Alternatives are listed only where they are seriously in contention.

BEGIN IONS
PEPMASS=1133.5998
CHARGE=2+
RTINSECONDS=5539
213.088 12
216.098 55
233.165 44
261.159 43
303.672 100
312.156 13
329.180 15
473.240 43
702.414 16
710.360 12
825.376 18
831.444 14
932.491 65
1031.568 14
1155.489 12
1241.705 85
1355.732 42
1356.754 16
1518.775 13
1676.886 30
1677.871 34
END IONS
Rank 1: FIETVGTYNPLVTENQVTLK 90%
Monoisotopic mass: 2265.1893 Da | Mass error: -1.9 ppm | Share of listed intensity explained: 59% | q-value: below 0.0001 | Protein's organism: Streptococcus mutans | Residues whose order the peaks leave open: F1-I2, E3-V5, G6-Y8, P10-L11, N15-K20
Interpreted peaks: 233.165 a2, 261.159 b2, 329.180 QVT internal, 473.240 b4-H2O, 702.414 y6, 831.444 y7, 932.491 y8, 1031.568 y9, 1241.705 y11, 1355.732 y12, 1676.886 y15

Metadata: In terms of species, the sample is from Streptococcus mutans serotype C. Sample conditions: material: cytoplasmic membrane; medium: Terleckyj defined medium; genotype: wild type. Proteins were cut into peptides with trypsin. Mass spectrometer used: Q Exactive HF.